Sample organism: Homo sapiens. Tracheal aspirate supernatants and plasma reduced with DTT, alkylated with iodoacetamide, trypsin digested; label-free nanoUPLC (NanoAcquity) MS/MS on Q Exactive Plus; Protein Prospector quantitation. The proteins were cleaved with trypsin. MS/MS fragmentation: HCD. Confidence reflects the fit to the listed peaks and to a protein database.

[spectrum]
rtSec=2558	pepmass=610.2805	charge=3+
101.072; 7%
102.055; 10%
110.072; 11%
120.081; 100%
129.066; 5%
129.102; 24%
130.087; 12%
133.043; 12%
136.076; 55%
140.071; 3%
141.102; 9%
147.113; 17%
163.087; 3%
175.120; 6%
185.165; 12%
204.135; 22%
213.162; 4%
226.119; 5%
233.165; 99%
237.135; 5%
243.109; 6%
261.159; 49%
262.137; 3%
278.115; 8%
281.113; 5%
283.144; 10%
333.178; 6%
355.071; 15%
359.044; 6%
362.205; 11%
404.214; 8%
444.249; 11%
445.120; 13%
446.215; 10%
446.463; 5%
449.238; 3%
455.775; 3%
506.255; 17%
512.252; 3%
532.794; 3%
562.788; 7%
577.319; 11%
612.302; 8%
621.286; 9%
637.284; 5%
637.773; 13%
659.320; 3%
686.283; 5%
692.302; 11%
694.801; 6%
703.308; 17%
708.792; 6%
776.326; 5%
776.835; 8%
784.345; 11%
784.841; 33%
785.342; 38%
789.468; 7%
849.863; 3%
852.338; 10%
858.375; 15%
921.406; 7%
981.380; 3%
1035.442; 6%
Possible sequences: no reliable match
Observed mass: 1827.820 Da